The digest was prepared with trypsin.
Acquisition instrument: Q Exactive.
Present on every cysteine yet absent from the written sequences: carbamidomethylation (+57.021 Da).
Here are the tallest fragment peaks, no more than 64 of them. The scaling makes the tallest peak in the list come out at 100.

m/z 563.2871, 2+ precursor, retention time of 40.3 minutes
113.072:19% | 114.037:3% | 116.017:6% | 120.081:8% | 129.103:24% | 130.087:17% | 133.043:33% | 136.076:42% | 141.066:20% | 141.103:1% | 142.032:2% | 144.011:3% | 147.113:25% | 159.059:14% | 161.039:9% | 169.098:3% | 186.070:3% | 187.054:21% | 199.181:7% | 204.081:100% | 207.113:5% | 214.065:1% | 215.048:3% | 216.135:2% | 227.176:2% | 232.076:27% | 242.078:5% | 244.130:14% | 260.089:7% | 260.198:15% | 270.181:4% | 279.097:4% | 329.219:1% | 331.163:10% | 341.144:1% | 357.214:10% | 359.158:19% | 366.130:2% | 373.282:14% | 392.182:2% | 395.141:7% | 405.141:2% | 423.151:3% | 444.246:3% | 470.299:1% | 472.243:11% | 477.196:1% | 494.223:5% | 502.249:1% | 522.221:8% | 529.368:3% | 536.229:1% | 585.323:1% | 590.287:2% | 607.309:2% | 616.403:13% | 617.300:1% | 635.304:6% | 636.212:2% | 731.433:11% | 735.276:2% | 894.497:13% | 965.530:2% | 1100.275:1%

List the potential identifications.
CAYDSGVLIK (confidence 0.99)

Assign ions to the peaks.
204.081: a2
136.076: imm Y
133.043: a1
232.076: b2
147.113: y1
129.103: y1-H2O
359.158: internal-DSGV
130.087: y1-NH3
260.198: y2
244.130: internal-SGV
373.282: y3
894.497: y8
616.403: y6
731.433: y7
357.214: y7-H2O++
395.141: b3
199.181: internal-LI-CO
260.089: internal-DSG
242.078: internal-DSG-H2O
270.181: internal-GVL
279.097: internal-YD
529.368: y5
423.151: internal-YDSG
636.212: b6-H2O
965.530: y9
227.176: internal-LI
366.130: internal-YDS
735.276: b7-H2O
214.065: b2-H2O

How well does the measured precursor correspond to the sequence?
Theoretical m/z 563.2841; mass error +5.4 ppm.